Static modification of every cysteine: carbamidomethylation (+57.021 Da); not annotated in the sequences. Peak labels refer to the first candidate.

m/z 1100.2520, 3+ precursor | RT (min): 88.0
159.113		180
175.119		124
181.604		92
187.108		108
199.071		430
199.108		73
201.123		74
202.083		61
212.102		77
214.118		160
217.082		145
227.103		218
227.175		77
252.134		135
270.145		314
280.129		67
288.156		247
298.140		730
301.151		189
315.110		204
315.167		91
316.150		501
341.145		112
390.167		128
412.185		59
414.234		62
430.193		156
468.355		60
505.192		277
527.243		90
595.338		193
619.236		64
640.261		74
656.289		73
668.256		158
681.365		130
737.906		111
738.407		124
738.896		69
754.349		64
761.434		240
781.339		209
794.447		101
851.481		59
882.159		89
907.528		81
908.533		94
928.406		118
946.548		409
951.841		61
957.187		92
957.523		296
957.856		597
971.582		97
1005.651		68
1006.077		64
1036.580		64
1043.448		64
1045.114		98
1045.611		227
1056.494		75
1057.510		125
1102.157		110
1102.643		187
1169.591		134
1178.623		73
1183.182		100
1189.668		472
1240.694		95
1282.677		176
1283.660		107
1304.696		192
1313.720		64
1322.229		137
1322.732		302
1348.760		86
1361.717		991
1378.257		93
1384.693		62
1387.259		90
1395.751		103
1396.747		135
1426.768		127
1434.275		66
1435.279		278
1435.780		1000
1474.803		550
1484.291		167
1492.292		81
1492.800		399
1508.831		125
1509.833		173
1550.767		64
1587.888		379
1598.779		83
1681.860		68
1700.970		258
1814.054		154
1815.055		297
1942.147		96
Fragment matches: 159.113 int SV-CO; 175.119 y1; 187.108 int SV; 199.071 b2-H2O; 199.108 int PE-CO; 212.102 int NP; 214.118 int VN; 217.082 b2; 227.103 int PE; 227.175 int LL; 288.156 a3; 298.140 b3-H2O; 301.151 int SVN; 316.150 b3; 341.145 int NPE; 390.167 int PEY; 412.185 b4-H2O; 430.193 b4; 468.355 int KLLL; 505.192 int PEYD; 527.243 b5; 595.338 y11(2+); 656.289 b6; 668.256 int PEYDY; 681.365 y13(2+); 737.906 y14(2+); 738.407 y14(2+) M+1; 761.434 y6; 781.339 int PEYDYL; 794.447 y15(2+); 907.528 y17(2+); 946.548 y8; 971.582 y18(2+); 1045.114 y19(2+); 1045.611 y9; 1102.643 y10; 1183.182 y21(2+); 1189.668 y11; 1240.694 y22(2+); 1304.696 y12; 1313.720 y23-NH3(2+); 1322.229 y23(2+); 1322.732 y23(2+) M+1; 1361.717 y13; 1426.768 y25-NH3(2+); 1435.279 y25(2+); 1474.803 y14; 1492.292 y26(2+); 1587.888 y15; 1598.779 b13; 1700.970 y16; 1814.054 y17; 1815.055 y17 M+1; 1942.147 y18
Peptide: (+42.01)-SSVNPEYDYLFKLLLIGDSGVGKSCLLLR - high
Molecular formula: C150H240N36O45S
Monoisotopic mass: 3297.7319 Da
Precursor error: +0.7 ppm
Explained intensity: 63%
Cleavages seen: 21 of 28
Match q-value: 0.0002
Protein: FI01544p (Rab1, O18332)
Organism: Drosophila melanogaster
Order not shown by the fragments: S1-S2, Y9-L10, G22-K23, S24-L28

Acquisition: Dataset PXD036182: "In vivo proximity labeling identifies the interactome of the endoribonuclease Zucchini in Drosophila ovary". The sample originates from Drosophila melanogaster. Experimental condition: material: ovary; extract: streptavidin-enriched biotinylated peptides. The protease here was trypsin. MS instrument: Orbitrap Eclipse | fragmentation: HCD.